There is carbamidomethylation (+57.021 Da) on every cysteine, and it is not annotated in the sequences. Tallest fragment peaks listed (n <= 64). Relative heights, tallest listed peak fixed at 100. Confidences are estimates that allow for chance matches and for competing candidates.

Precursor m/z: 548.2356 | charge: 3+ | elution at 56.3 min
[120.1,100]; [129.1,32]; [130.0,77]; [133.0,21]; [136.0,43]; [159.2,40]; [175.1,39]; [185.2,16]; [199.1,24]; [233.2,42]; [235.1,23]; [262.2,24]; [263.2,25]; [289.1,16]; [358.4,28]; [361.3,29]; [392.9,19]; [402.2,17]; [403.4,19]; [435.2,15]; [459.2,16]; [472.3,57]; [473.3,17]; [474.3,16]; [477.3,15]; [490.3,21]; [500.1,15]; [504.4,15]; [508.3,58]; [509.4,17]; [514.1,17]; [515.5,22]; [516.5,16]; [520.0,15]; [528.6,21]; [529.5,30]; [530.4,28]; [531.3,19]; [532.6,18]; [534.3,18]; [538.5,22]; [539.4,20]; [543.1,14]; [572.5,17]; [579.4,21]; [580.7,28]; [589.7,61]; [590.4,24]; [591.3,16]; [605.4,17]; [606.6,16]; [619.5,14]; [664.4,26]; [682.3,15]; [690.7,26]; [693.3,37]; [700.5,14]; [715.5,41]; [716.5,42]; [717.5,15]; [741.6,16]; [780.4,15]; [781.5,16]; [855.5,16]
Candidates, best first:
- GDCQSEWSNAFVSR [confident, 99%]
Mods: only the fixed ones; Elemental formula: C68H99N21O25S; Calculated mass: 1641.6842 Da; Error: +0.5 ppm; Intensity explained: 24%; Taxon: Toxoplasma gondii; Neutral mass: 1641.685 Da; Order not fixed by the main ion series: G1-W7
Ion assignments:
  120.1 immonium F
  159.2 immonium W
  175.1 y1
  262.2 y2
  361.3 y3
  490.3 y4-H2O
  508.3 y4
  509.4 y4 isotope
  579.4 y5
  693.3 y6
  780.4 y7

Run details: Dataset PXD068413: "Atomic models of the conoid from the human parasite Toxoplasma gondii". The sample under study is from Toxoplasma gondii. The digest was prepared with trypsin. Measured on Orbitrap Eclipse. MS2 resolution: low (0.5 m/z tolerance).